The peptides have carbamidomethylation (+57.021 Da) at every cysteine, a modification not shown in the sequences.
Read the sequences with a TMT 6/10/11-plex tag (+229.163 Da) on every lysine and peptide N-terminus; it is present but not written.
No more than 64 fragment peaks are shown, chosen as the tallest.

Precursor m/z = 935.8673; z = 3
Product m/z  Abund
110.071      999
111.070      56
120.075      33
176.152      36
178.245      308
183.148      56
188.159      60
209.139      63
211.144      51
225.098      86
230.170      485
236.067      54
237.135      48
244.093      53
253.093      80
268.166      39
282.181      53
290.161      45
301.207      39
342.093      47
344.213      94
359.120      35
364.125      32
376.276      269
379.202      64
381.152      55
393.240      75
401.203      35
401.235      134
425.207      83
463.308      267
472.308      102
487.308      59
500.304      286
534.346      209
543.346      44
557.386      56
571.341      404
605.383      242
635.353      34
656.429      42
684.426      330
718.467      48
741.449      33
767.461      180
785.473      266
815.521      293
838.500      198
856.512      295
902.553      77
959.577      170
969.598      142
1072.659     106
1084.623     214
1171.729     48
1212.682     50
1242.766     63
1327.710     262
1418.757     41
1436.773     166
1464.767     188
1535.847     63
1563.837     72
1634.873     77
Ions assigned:
* 376.276 = y1
* 463.308 = y2
* 534.346 = y3
* 605.383 = y4
* 718.467 = y5
* 815.521 = y6
* 902.553 = y7
* 959.577 = y8
* 1072.659 = y9
* 1171.729 = y10
* 1242.766 = y11
* 344.213 = b1
* 401.235 = b2
* 500.304 = b3
* 571.341 = b4
* 684.426 = b5
* 785.473 = b6
* 856.512 = b7
* 969.598 = b8
* 1084.623 = b9
* 1212.682 = b10
* 1327.710 = b11
* 1464.767 = b12
* 1563.837 = b13
* 1634.873 = b14
* 767.461 = b6-18
* 838.500 = b7-18
* 472.308 = a3
* 543.346 = a4
* 656.429 = a5
* 1436.773 = a12
* 1535.847 = a13
* 183.148 = internal PL-28
* 209.139 = internal HV-28
* 211.144 = internal PL
* 225.098 = internal DH-28
* 237.135 = internal HV
* 244.093 = internal DQ
* 253.093 = internal DH
* 282.181 = internal PLA
* 359.120 = internal DQD
* 381.152 = internal QDH
* 401.203 = internal TALD
* 110.071 = immonium H
* 230.170 = tag ion
Rank 1: NGVALTALDQDHVAVLGSPLAASK (almost certain)
Theoretical neutral mass: 2804.5802 Da
Bonds covered: 23 of 23
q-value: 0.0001
Species: Homo sapiens
Observed mass: 2804.580 Da

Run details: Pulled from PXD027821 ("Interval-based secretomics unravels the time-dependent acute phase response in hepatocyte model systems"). Species sampled: Homo sapiens. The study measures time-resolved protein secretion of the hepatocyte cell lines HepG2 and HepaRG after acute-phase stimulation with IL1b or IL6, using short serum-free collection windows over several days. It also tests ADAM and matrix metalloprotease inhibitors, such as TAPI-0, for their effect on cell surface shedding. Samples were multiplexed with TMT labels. The sample: material: secretome (cell culture supernatant). Digestion: trypsin. MS used: Q Exactive.